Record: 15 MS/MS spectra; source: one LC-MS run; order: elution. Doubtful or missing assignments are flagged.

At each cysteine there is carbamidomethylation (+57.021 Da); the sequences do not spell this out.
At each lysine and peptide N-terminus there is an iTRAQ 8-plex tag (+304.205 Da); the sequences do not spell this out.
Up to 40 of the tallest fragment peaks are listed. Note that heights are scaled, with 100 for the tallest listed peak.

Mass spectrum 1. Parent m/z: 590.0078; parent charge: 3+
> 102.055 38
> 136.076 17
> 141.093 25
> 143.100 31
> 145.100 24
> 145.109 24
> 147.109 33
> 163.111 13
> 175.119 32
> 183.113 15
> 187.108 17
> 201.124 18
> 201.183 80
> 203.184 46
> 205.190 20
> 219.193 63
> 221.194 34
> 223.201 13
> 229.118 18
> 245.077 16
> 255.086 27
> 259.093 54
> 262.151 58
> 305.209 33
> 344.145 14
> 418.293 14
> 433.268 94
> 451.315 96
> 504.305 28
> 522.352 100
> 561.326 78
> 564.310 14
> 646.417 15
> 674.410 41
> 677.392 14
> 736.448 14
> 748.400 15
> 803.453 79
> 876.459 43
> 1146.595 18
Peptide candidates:
1. QAGIEVEDVAK at M+1 | 99%
Modified residues: only the fixed ones; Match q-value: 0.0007
Matched peaks:
  451.315 y1
  522.352 y2
  736.448 y4
  433.268 b1
  504.305 b2
  561.326 b3
  674.410 b4
  803.453 b5
  1146.595 b8
  646.417 a4
  344.145 VED internal
  102.055 Imm-E
  305.209 whole tag

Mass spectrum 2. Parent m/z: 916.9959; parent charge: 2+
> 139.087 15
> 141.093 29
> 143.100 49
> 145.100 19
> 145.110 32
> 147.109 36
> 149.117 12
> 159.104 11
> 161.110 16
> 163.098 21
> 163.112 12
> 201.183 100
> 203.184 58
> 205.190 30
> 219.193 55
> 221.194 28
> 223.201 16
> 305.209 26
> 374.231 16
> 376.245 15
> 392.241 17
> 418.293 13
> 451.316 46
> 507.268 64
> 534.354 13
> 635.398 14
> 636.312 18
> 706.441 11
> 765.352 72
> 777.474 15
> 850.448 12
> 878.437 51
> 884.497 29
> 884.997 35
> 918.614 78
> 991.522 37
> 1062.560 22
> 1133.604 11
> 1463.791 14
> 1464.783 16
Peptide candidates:
1. SDEEIIAATM[Oxidation]K at M+1 | 99%
Modified residues: oxidation on M10; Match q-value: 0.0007
Matched peaks:
  451.316 y1
  392.241 b1
  507.268 b2
  636.312 b3
  765.352 b4
  878.437 b5
  991.522 b6
  1062.560 b7
  1133.604 b8
  534.354 y2-CH4SO
  635.398 y3-CH4SO
  706.441 y4-CH4SO
  777.474 y5-CH4SO
  850.448 a5
  884.497 precursor-CH4SO++
  305.209 whole tag
  884.997 precursor-CH4SO++ iso1

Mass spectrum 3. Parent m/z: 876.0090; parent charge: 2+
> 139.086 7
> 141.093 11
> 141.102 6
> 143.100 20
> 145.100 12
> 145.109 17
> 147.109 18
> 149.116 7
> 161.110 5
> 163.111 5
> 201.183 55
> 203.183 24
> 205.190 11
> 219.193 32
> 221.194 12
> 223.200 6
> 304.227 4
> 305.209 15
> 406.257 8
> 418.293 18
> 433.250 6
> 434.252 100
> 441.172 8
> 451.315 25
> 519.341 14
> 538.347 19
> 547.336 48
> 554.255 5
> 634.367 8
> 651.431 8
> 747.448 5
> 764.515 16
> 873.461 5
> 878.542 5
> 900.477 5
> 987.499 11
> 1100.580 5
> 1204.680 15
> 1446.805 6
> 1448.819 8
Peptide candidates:
1. ELPGGN[Deamidated]NLISK | 90%
Modified residues: deamidation on N6; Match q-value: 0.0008
Matched peaks:
  451.315 y1
  538.347 y2
  651.431 y3
  764.515 y4
  1204.680 y9
  434.252 b1
  547.336 b2
  873.461 b6
  987.499 b7
  1100.580 b8
  406.257 a1
  519.341 a2
  441.172 PGGN[Deamidated]N internal
  554.255 PGGN[Deamidated]NL internal
  305.209 whole tag

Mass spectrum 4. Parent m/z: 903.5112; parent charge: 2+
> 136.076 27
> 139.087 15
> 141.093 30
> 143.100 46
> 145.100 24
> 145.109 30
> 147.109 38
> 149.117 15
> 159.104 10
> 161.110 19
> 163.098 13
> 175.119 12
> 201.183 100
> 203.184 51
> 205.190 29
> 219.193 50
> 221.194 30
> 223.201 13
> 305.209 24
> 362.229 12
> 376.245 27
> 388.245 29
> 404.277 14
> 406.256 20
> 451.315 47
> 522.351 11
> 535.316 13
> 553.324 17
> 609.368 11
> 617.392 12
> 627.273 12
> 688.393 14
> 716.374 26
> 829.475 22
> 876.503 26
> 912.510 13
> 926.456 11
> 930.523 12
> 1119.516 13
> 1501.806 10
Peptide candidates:
1. TFYLTPQQ[Deamidated]AK | 50%
2. TFYLTPQ[Deamidated]QAK | 45%
These differ only in where the modification sits.
Matched peaks under the best match:
  451.315 y1
  522.351 y2
  876.503 y5
  406.256 b1
  553.324 b2
  829.475 b4
  930.523 b5
  535.316 b2-H2O
  912.510 b5-H2O
  688.393 a3
  136.076 Imm-Y
  305.209 whole tag

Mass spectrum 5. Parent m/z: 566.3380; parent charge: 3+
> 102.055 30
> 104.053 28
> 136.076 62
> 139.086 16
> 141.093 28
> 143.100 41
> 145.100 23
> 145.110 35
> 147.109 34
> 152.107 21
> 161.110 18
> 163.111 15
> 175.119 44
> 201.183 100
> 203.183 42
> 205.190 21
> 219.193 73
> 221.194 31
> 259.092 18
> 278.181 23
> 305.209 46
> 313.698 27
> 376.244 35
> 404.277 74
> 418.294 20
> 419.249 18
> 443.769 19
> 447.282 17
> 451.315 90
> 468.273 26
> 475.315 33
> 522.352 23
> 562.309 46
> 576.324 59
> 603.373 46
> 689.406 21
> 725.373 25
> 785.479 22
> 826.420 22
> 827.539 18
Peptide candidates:
1. VAQLSLEEAK at M+1 | 99%
Modified residues: only the fixed ones; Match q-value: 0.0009
Matched peaks:
  451.315 y1
  522.352 y2
  404.277 b1
  475.315 b2
  603.373 b3
  785.479 b5-H2O
  102.055 Imm-E
  305.209 whole tag

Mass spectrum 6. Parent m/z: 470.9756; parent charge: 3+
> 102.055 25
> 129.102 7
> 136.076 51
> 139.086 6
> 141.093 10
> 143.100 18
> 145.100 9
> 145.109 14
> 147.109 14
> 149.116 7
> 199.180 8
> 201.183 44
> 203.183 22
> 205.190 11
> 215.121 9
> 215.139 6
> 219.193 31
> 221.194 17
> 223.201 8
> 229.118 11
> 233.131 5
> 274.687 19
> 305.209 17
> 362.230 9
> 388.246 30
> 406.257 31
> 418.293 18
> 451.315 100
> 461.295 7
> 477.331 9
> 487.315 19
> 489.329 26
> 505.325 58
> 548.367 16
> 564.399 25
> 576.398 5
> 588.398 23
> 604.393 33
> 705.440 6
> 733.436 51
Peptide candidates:
1. TVVELIK at M+1 | 99%
Modified residues: only the fixed ones; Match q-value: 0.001
Matched peaks:
  451.315 y1
  564.399 y2
  406.257 b1
  505.325 b2
  604.393 b3
  733.436 b4
  487.315 b2-H2O
  477.331 a2
  576.398 a3
  705.440 a4
  102.055 Imm-E
  305.209 whole tag

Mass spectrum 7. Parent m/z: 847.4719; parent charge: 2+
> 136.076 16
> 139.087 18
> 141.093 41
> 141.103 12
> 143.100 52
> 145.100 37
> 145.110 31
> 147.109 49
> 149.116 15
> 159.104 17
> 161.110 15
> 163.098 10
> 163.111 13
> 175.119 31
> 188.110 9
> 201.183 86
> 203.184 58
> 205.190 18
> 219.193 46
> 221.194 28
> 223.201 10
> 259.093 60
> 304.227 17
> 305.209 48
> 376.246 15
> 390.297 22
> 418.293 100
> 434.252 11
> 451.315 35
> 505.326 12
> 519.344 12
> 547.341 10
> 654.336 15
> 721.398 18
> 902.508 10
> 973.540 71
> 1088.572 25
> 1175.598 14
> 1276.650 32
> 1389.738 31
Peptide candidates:
1. ITSN[Deamidated]ASTIVANAAR | 90%
Modified residues: deamidation on N4; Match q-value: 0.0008
Matched peaks:
  175.119 y1
  902.508 y9
  973.540 y10
  1088.572 y11
  1175.598 y12
  1276.650 y13
  418.293 b1
  519.344 b2
  721.398 b4
  390.297 a1

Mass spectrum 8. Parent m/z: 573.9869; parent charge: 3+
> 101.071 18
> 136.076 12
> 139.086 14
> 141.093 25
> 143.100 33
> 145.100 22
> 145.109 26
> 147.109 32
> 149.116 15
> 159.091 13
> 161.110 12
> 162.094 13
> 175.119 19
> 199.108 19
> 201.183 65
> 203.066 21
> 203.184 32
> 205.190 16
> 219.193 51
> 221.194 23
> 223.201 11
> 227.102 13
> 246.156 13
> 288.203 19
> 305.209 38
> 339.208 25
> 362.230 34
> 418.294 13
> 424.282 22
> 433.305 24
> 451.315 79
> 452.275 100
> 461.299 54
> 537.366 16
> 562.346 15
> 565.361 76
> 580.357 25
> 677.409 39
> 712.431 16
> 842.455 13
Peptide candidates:
1. FLFSDQPEK at M+1 | 90%
2. FLFSDQ[Deamidated]PEK | 10%
A deamidated peptide is hard to tell from a heavier isotope of the unmodified one.
Modified residues: only the fixed ones; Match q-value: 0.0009
Matched peaks under the best match:
  451.315 y1
  580.357 y2
  677.409 y3
  339.208 y3++
  452.275 b1
  565.361 b2
  712.431 b3
  433.305 y1-H2O
  562.346 y2-H2O
  424.282 a1
  537.366 a2
  101.071 Imm-Q
  305.209 whole tag

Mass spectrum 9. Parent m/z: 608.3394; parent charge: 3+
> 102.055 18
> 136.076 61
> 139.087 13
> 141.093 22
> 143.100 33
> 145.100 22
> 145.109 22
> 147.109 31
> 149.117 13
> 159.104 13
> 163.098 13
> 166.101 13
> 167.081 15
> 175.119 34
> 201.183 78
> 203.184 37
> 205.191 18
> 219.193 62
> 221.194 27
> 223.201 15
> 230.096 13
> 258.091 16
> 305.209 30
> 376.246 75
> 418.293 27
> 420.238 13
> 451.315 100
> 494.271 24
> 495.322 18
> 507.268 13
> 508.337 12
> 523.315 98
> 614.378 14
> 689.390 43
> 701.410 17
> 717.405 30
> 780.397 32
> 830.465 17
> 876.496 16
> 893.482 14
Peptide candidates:
1. AFPCLVESYK at M+1 | 99%
Modified residues: only the fixed ones; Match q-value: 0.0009
Matched peaks:
  451.315 y1
  614.378 y2
  701.410 y3
  376.246 b1
  523.315 b2
  780.397 b4
  893.482 b5
  495.322 a2
  102.055 Imm-E
  136.076 Imm-Y
  305.209 whole tag

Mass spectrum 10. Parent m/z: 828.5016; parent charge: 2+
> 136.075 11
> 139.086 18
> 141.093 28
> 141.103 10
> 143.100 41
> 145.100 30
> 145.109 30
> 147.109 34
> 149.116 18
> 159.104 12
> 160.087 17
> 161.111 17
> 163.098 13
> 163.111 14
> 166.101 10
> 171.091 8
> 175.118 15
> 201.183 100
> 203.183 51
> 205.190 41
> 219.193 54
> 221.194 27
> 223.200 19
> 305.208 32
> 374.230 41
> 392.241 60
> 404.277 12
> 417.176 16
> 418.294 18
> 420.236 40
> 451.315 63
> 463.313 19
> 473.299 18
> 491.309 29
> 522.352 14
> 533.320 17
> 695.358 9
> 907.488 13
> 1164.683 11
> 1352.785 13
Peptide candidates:
1. SVPGFDLLAK at M+1 | 99%
Modified residues: only the fixed ones; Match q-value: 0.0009
Matched peaks:
  451.315 y1
  522.352 y2
  1164.683 y8
  392.241 b1
  491.309 b2
  473.299 b2-H2O
  463.313 a2
  417.176 PGFD internal
  305.208 whole tag

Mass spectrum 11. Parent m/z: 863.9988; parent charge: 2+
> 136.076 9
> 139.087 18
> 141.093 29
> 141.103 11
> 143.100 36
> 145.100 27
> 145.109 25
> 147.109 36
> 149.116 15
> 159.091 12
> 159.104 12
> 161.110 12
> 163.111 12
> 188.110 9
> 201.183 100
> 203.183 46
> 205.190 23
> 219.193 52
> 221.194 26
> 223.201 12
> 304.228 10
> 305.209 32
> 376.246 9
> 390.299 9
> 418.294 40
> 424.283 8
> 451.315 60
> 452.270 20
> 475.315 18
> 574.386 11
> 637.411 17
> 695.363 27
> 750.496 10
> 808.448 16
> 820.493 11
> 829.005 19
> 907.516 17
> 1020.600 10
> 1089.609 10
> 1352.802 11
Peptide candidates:
1. IGVSLEDAWK at M+1 | 99%
Modified residues: only the fixed ones; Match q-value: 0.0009
Matched peaks:
  451.315 y1
  418.294 b1
  475.315 b2
  574.386 b3
  1089.609 b8
  390.299 a1
  159.091 Imm-W
  305.209 whole tag

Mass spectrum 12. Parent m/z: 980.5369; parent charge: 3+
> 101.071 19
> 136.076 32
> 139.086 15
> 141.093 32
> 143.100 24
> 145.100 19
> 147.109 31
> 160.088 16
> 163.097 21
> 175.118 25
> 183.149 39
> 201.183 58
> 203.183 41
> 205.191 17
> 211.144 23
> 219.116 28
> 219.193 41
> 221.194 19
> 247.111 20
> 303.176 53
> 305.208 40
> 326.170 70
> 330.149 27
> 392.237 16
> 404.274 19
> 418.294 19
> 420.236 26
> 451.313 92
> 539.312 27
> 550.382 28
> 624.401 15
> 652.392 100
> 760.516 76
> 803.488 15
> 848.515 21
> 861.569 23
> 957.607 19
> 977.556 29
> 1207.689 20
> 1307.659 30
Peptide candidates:
1. SFLPVESENPIDVGTGMTPLVK at M+1 | 98%
Modified residues: only the fixed ones; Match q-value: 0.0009
Matched peaks:
  451.313 y1
  550.382 y2
  760.516 y4
  861.569 y5
  1207.689 y9
  392.237 b1
  539.312 b2
  652.392 b3
  848.515 b5
  977.556 b6
  1307.659 b9
  624.401 a3
  326.170 PVE internal
  305.208 whole tag

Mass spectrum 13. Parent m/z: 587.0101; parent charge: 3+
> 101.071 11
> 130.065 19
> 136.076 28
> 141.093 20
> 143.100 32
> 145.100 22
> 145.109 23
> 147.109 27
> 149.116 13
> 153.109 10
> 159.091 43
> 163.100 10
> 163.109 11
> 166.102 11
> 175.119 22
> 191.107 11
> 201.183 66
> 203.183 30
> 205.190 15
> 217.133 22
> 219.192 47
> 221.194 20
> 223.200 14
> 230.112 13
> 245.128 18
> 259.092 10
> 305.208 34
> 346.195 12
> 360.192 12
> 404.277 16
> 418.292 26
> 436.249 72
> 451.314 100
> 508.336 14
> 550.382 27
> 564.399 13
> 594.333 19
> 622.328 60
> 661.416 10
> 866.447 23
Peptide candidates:
1. MWPFLTQVK at M+1 | 98%
Modified residues: only the fixed ones; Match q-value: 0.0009
Matched peaks:
  451.314 y1
  550.382 y2
  436.249 b1
  622.328 b2
  866.447 b4
  661.416 y3-NH3
  594.333 a2
  101.071 Imm-Q
  159.091 Imm-W
  305.208 whole tag

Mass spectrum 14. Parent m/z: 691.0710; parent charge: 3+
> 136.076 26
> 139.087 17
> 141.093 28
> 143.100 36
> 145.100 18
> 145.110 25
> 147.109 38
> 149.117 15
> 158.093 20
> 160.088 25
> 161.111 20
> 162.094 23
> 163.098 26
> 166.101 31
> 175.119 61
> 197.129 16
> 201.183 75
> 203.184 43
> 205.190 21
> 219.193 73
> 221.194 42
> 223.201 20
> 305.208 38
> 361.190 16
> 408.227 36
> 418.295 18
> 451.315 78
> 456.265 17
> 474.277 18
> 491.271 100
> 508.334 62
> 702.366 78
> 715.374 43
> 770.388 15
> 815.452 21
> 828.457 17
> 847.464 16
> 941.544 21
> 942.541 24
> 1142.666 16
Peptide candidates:
1. ADPNLLTVILPQSLDR at M+2 | 99%
Modified residues: only the fixed ones; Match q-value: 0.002
Matched peaks:
  175.119 y1
  715.374 y6
  828.457 y7
  941.544 y8
  847.464 y15++
  491.271 b2
  702.366 b4
  815.452 b5
  158.093 y1-NH3
  942.541 y8 iso1

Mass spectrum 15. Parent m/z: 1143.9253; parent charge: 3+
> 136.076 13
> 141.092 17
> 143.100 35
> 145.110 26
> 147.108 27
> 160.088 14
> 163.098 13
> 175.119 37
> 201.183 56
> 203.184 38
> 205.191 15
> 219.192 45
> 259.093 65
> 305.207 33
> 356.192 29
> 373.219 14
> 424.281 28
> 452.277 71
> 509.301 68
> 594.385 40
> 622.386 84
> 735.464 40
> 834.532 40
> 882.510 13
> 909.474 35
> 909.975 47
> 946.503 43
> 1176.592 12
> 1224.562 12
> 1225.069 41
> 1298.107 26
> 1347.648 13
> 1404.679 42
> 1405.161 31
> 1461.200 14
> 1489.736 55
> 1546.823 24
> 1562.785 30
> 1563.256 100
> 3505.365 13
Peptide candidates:
1. FGIIVFPGSNCDRDVATVTEGIFQQPTR at M+1 | 85%
2. something else | 15%
Modified residues: only the fixed ones
Matched peaks:
  175.119 y1
  373.219 y3
  946.503 y8
  1176.592 y10
  1546.823 y14
  909.474 y16++
  1224.562 y22++
  1298.107 y23++
  1347.648 y24++
  452.277 b1
  509.301 b2
  622.386 b3
  735.464 b4
  834.532 b5
  356.192 y3-NH3
  424.281 a1
  594.385 a3
  909.975 y16++ iso1
  1225.069 y22++ iso1

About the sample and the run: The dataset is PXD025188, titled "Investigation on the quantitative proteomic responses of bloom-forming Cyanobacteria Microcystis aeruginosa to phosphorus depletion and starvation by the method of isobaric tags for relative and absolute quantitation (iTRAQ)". The specimen is from Microcystis aeruginosa. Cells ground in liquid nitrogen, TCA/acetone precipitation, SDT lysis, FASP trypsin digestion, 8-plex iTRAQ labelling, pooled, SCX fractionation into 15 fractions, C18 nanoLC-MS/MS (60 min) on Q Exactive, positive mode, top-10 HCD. Sample details: strain: FACHB-905; material: cells; medium: BG-11 with varied phosphorus; time: 7 days; mixed conditions: phosphorus 5.4 mg/L (2 replicates), 0.054 mg/L (3 replicates), 0 mg/L (3 replicates); fraction: SCX fraction 6. The peptides come from proteins digested with trypsin. The spectra come from Q Exactive HF, and fragmentation was by HCD.